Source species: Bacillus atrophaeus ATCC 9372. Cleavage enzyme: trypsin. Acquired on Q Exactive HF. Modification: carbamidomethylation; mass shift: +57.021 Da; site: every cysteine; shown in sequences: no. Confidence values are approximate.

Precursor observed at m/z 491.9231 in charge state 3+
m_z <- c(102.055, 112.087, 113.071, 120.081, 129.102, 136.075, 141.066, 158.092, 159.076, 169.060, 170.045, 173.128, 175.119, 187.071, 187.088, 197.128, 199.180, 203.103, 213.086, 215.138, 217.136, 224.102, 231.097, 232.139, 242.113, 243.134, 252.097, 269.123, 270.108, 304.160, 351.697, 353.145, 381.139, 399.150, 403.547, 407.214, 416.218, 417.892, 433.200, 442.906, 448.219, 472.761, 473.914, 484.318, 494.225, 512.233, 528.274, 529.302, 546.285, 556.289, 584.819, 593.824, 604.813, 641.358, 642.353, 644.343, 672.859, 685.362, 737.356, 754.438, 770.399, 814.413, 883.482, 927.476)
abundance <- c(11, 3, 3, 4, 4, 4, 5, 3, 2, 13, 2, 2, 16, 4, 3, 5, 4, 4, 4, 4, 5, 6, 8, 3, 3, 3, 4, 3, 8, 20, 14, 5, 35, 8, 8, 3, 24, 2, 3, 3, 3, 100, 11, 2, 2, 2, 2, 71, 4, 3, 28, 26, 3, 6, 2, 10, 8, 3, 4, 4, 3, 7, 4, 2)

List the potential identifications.
EGTEIIERLEER
Probability: 99%

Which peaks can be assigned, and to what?
  175.119 y1
  304.160 y2
  433.200 y3
  546.285 y4
  351.697 y5^2
  416.218 y6^2
  472.761 y7^2
  529.302 y8^2
  593.824 y9^2
  644.343 y10^2
  672.859 y11^2
  187.071 b2
  158.092 y1-NH3
  528.274 y4-H2O
  685.362 y5-NH3
  407.214 y6-H2O^2
  584.819 y9-H2O^2
  169.060 b2-H2O
  270.108 b3-H2O
  399.150 b4-H2O
  512.233 b5-H2O
  102.055 a1
  159.076 a2
  203.103 int TE-CO
  213.086 int TE-H2O
  215.138 int EI-CO
  231.097 int TE
  243.134 int EI
  112.087 R-NH3 immonium

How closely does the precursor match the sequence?
Taking 491.9230 as the calculated m/z, the error equals +0.3 ppm.

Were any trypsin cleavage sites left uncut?
Count: 1. Location: after R8.